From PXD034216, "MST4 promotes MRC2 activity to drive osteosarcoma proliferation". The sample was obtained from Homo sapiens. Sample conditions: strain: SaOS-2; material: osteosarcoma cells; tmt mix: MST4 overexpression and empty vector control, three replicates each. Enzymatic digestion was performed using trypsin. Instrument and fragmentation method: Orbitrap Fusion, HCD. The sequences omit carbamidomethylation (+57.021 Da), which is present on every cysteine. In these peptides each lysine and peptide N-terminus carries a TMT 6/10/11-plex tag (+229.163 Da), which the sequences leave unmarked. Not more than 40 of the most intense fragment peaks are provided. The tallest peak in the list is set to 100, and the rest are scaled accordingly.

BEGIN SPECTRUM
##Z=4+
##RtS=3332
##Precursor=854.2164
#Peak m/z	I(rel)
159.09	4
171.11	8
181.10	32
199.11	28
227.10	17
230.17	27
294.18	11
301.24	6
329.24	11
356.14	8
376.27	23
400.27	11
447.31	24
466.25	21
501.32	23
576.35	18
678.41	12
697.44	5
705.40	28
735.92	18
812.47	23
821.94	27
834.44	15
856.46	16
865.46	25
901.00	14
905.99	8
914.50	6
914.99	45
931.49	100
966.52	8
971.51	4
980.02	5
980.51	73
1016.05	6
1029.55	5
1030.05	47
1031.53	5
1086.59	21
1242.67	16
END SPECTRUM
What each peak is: 159.09 [immonium W], 171.11 [internal-TP-CO], 181.10 [internal-TP-H2O], 199.11 [internal-TP], 227.10 [internal-PE], 230.17 [whole tag], 301.24 [a1], 329.24 [b1], 356.14 [internal-PEE], 376.27 [y1], 400.27 [b2], 447.31 [y2], 466.25 [y6++], 501.32 [b3], 576.35 [y3], 678.41 [b8++], 697.44 [b5], 705.40 [y4], 735.92 [b9++], 812.47 [b6], 821.94 [b11++], 834.44 [y5], 856.46 [b12-H2O++], 865.46 [b12++], 905.99 [b13-H2O++], 914.99 [b13++], 931.49 [y6], 971.51 [b14-H2O++], 980.51 [b14++], 1030.05 [b15++], 1086.59 [b16++], 1242.67 [y9]
Suggested sequence: VATPVDWKDGDSVMVLPTIPEEEAK, near certain, 99%
Modified residues: only the fixed ones
Formula: C145[13C]12H252N31[15N]3O47S
Theoretical neutral mass: 3412.8408 Da
Share of listed intensity explained: 92%
Bonds covered: 19 of 24
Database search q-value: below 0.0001
Organism: Homo sapiens